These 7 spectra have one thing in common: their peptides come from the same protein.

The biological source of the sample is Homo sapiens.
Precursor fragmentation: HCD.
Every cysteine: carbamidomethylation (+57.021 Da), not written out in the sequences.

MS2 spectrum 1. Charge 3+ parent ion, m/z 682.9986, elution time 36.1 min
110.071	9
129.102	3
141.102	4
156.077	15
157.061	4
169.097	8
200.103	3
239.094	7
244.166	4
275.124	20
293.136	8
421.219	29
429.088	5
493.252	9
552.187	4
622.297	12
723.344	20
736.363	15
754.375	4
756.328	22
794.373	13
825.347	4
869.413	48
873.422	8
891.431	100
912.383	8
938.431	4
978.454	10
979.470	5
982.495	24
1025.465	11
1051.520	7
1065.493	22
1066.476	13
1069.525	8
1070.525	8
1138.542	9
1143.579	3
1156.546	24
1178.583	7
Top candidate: SDDRPNALLSSPATETVHH (99%)
Ion assignments: {"110.071": "imm H", "141.102": "internal PA-CO", "156.077": "y1", "169.097": "internal PA", "275.124": "y2-H2O", "293.136": "y2", "493.252": "y4", "622.297": "y5", "723.344": "y6", "756.328": "b7", "794.373": "y7", "869.413": "b8", "873.422": "y8-H2O", "891.431": "y8", "978.454": "y9", "982.495": "b9", "1051.520": "b10-H2O", "1065.493": "y10", "1069.525": "b10", "1070.525": "b10 iso1", "1138.542": "b11-H2O", "1156.546": "b11", "1178.583": "y11"}

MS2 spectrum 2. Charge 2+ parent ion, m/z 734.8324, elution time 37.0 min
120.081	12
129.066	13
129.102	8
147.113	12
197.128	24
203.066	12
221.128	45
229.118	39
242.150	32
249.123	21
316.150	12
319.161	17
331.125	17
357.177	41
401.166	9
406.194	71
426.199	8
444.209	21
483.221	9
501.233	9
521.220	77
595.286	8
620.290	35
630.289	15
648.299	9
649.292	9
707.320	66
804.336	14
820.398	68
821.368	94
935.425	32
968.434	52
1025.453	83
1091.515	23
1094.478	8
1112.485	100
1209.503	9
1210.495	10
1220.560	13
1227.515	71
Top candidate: GALDSGFNSVDSGDK (99%)
Ion assignments: {"120.081": "imm F", "129.066": "b2", "129.102": "y1-H2O", "147.113": "y1", "203.066": "internal DS", "229.118": "internal LD", "242.150": "b3", "316.150": "internal LDS", "319.161": "y3", "357.177": "b4", "406.194": "y4", "426.199": "b5-H2O", "444.209": "b5", "483.221": "b6-H2O", "501.233": "b6", "521.220": "y5", "620.290": "y6", "630.289": "b7-H2O", "648.299": "b7", "707.320": "y7", "804.336": "y8-NH3", "821.368": "y8", "968.434": "y9", "1025.453": "y10", "1094.478": "y11-H2O", "1112.485": "y11", "1209.503": "y12-H2O", "1210.495": "y12-NH3", "1227.515": "y12"}

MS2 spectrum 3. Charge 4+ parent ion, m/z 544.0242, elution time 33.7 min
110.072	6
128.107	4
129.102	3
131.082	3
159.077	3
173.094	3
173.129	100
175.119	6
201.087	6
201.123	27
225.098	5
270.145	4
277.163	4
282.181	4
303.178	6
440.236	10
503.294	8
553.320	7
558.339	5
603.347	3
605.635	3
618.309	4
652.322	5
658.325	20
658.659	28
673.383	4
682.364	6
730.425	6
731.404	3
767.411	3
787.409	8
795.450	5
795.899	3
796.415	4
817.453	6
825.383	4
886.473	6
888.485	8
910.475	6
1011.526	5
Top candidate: SLSASHNQLSHTDLELHQR (99%)
Ion assignments: {"110.072": "imm H", "131.082": "internal SA-CO", "159.077": "internal SA", "173.129": "a2", "175.119": "y1", "201.123": "b2", "225.098": "internal SH", "270.145": "b3-H2O", "277.163": "y4²⁺", "303.178": "y2", "440.236": "y3", "553.320": "y4", "605.635": "y15³⁺", "618.309": "y10²⁺", "658.325": "y17³⁺", "658.659": "y17³⁺ iso1", "682.364": "y5", "795.450": "y6", "795.899": "y13²⁺", "825.383": "b8", "910.475": "y7", "1011.526": "y8"}

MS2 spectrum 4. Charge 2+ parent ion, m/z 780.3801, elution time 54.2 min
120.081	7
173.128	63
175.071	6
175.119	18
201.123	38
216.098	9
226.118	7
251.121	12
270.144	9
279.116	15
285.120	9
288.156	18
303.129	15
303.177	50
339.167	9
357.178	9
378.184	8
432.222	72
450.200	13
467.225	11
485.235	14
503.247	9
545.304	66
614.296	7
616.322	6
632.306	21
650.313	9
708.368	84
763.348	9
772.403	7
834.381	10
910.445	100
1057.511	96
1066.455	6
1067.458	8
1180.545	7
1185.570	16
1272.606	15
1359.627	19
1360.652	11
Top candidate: SLSSQFMAYIEQR (99%)
Ion assignments: {"120.081": "imm F", "173.128": "a2", "175.071": "internal SS", "175.119": "y1", "201.123": "b2", "216.098": "internal SQ", "251.121": "internal FM-CO", "270.144": "b3-H2O", "279.116": "internal FM", "285.120": "internal SSQ-H2O", "288.156": "b3", "303.129": "internal SSQ", "303.177": "y2", "357.178": "b4-H2O", "432.222": "y3", "450.200": "internal SSQF", "485.235": "b5-H2O", "503.247": "b5", "545.304": "y4", "632.306": "b6-H2O", "650.313": "b6", "708.368": "y5", "763.348": "b7-H2O", "834.381": "b8-H2O", "910.445": "y7", "1057.511": "y8", "1185.570": "y9", "1272.606": "y10", "1359.627": "y11"}

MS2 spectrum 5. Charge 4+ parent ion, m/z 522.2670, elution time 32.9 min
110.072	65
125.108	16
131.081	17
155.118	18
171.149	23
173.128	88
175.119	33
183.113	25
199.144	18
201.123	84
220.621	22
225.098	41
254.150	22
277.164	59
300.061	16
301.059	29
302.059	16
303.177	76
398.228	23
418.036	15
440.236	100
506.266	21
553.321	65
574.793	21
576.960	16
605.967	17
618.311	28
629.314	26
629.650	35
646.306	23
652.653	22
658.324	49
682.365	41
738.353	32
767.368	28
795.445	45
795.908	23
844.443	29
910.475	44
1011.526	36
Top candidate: LSASHNQLSHTDLELHQR (99%)
Ion assignments: {"110.072": "imm H", "173.128": "a2", "175.119": "y1", "183.113": "b2-H2O", "201.123": "b2", "220.621": "y3²⁺", "225.098": "internal SH", "254.150": "b3-H2O", "277.164": "y4²⁺", "303.177": "y2", "398.228": "y6²⁺", "440.236": "y3", "506.266": "y8²⁺", "553.321": "y4", "574.793": "y9²⁺", "618.311": "y10²⁺", "629.314": "y16³⁺", "629.650": "y16³⁺ iso1", "646.306": "b12²⁺", "658.324": "y17³⁺", "682.365": "y5", "738.353": "b7", "767.368": "b14²⁺", "795.445": "y6", "795.908": "y13²⁺", "910.475": "y7", "1011.526": "y8"}

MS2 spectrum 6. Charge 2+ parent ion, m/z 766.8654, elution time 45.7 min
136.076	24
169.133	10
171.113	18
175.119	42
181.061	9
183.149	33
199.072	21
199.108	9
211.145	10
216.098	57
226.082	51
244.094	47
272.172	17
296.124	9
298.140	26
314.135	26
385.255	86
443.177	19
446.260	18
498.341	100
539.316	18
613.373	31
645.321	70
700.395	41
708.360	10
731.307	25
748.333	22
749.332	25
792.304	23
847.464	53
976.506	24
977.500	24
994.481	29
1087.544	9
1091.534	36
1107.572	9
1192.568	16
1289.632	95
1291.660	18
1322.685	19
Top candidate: NEPTDEFSDLPLR (99%)
Ion assignments: {"171.113": "internal PT-CO", "175.119": "y1", "183.149": "internal LP-CO", "199.108": "internal PT", "211.145": "internal LP", "216.098": "a2", "226.082": "b2-H2O", "244.094": "b2", "296.124": "internal PTD-H2O", "314.135": "internal PTD", "385.255": "y3", "443.177": "internal EPTD", "498.341": "y4", "613.373": "y5", "645.321": "y11²⁺", "700.395": "y6", "847.464": "y7", "976.506": "y8", "1091.534": "y9", "1192.568": "y10", "1289.632": "y11"}

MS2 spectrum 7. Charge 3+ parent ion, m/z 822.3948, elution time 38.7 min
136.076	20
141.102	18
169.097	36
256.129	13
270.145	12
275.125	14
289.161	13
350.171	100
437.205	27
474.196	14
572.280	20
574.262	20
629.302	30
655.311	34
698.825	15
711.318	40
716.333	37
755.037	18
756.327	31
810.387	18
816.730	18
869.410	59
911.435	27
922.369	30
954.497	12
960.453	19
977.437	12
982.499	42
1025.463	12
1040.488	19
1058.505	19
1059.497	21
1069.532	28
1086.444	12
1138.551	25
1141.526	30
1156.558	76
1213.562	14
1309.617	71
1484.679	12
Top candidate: SDDRPNALLSSPATETVHHSPAY (99%)
Ion assignments: {"136.076": "imm Y", "141.102": "internal PA-CO", "169.097": "internal PA", "256.129": "internal SPA", "270.145": "internal PAT", "275.125": "internal HH", "350.171": "y3", "437.205": "y4", "474.196": "b4", "574.262": "y5", "655.311": "y12²⁺", "698.825": "y13²⁺", "711.318": "y6", "755.037": "y21³⁺", "756.327": "b7", "810.387": "y7", "869.410": "b8", "911.435": "y8", "954.497": "a9", "982.499": "b9", "1040.488": "y9", "1058.505": "b20²⁺", "1069.532": "b10", "1138.551": "b11-H2O", "1141.526": "y10", "1156.558": "b11", "1309.617": "y12"}

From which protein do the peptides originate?
DISP complex protein LRCH3 (LRCH3, Q96II8).

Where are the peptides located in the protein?
GALDSGFNSVDSGDK (307-321), NEPTDEFSDLPLR (326-338), SLSSQFMAYIEQR (400-412), SLSASHNQLSHTDLELHQR (453-471), LSASHNQLSHTDLELHQR (454-471), SDDRPNALLSSPATETVHH (573-591), SDDRPNALLSSPATETVHHSPAY (573-595).

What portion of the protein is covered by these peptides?
11% of the protein: 83 of 777 residues.